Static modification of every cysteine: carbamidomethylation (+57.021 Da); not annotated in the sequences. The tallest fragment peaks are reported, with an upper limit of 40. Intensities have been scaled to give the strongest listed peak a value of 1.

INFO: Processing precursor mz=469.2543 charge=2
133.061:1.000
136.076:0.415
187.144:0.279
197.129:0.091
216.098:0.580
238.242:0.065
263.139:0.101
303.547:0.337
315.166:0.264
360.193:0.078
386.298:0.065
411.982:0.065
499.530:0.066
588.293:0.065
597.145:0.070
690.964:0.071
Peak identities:
  133.061 y1 +N
  216.098 b2 +SQ
  315.166 b3 +V
  263.139 int. VY
  136.076 imm. Y
ID: SQVYLTLN - doubtful

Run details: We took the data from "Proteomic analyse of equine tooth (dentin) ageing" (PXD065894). The sample under study is from Equus caballus. Label-free proteomics of equine cheek tooth dentin to find protein changes with ageing and with dental disease (apical infection). Teeth came from three groups of five horses: mature adult, old (healthy, age-matched control for disease) and diseased; this dataset is the dentin part of a four-tissue study. Recorded for this sample: material: dentin. The proteins had been digested by trypsin. Instrument used: Q Exactive HF.